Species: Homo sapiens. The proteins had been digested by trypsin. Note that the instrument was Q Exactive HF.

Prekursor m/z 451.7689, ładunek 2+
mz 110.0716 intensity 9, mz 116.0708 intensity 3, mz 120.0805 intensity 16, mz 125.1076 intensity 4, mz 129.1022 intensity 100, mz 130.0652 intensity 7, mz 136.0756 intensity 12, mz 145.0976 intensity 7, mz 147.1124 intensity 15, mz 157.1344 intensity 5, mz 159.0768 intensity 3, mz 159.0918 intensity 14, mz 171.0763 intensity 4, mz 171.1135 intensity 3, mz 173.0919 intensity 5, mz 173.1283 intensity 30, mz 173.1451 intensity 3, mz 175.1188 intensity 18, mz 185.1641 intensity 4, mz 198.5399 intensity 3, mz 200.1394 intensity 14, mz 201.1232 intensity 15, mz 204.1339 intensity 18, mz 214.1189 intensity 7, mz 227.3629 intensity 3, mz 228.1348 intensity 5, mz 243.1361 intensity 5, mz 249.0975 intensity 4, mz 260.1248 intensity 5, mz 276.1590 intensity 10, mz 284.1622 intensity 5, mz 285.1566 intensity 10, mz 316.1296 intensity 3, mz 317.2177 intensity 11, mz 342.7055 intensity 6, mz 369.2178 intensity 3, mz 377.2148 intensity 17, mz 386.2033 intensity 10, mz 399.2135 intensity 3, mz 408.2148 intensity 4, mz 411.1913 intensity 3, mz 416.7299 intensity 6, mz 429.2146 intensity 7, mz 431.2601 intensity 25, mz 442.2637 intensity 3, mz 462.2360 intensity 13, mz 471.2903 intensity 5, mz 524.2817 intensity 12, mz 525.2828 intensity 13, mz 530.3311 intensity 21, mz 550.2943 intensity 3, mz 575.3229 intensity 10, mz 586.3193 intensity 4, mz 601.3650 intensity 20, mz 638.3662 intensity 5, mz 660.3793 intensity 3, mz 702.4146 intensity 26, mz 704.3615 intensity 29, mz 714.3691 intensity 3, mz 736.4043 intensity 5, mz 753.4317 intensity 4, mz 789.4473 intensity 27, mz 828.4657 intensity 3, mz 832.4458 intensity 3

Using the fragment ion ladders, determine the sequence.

The precursor appears at m/z 451.7689 with charge 2+; its neutral mass is 901.523 Da.

With water plus a proton (19.018) as the starting point, the y ladder from the C-terminus reads:
y1 147.1124: +128.0946 = K
y2 204.1339: +57.0215 = G
y3 317.2177: +113.0838 = L/I
y4 431.2601: +114.0424 = N
y5 530.3311: +99.0710 = V
y6 601.3650: +71.0339 = A
y7 702.4146: +101.0496 = T
y8 789.4473: +87.0327 = S
From: last y ion; to: whole peptide (MH+); difference: 113.08 = L/I

For the b series, read from the N-terminus and start from a proton (1.007):
b2 201.1232: +200.1159 = perhaps L/I + S, or T + V (order unknown)
b? 586.3193: +385.1961 = an unread stretch
Gap between the last b ion and the whole peptide (MH+, less water): 298.20 = an unread stretch

This spectrum was matched to LSTAVNIGK, which has a computed mass of 901.523 Da. The steps do not tell L from I, so the letters chosen there are not shown by the ladders.

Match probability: 99%
Assigned peaks:
129.1022 → y1-H2O
173.1283 → a2
789.4473 → y8
702.4146 → y7
431.2601 → y4
530.3311 → y5
601.3650 → y6
204.1339 → y2
147.1124 → y1
201.1232 → b2
317.2177 → y3
386.2033 → internal TAVN
285.1566 → internal AVN
342.7055 → y7-H2O++
284.1622 → b3-H2O
260.1248 → internal STA
586.3193 → b6